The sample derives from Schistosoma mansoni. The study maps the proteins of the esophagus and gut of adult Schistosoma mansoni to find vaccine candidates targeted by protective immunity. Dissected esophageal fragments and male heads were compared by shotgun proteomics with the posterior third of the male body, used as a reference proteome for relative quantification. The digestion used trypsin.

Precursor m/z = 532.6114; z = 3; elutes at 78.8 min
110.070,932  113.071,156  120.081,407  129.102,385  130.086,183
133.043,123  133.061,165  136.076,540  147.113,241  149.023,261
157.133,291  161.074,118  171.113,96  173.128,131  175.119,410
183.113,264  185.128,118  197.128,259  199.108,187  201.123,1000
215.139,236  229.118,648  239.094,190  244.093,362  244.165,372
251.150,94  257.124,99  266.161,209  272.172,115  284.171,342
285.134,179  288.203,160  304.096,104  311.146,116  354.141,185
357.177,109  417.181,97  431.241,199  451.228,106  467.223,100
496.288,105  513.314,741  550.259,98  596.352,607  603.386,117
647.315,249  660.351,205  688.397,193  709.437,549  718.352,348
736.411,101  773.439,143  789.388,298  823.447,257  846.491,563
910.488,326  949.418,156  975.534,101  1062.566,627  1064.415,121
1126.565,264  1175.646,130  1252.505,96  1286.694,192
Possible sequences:
#1 LDQISEHLM(ox)PQLR - 0.99
Intensity explained: 47% | Precursor neutral mass: 1594.812 Da | Order not fixed by the main ion series: L1-D2, S5-E6, P10-Q11
Peak labels:
| m/z | ion |
|---|---|
| 175.119 | y1 +R |
| 288.203 | y2 +L |
| 513.314 | y4 +PQ |
| 660.351 | y5 +M(ox) |
| 773.439 | y6 +L |
| 910.488 | y7 +H |
| 1126.565 | y9 +SE |
| 229.118 | b2 +LD |
| 357.177 | b3 +Q |
| 496.288 | y4-NH3 |
| 596.352 | y5-CH4SO |
| 709.437 | y6-CH4SO |
| 846.491 | y7-CH4SO |
| 975.534 | y8-CH4SO |
| 1062.566 | y9-CH4SO |
| 1175.646 | y10-CH4SO |
| 201.123 | a2 |
| 354.141 | internal-SEH |
| 467.223 | internal-ISEH |
| 110.070 | Imm-H |
Probable second peptide in the scan: VEIGMDC(cam)AASEFHK [z=3] - y1 147.113, y2 284.171, y3 431.241, y5 647.315, y6 718.352, y7 789.388, y8 949.418, y11 1252.505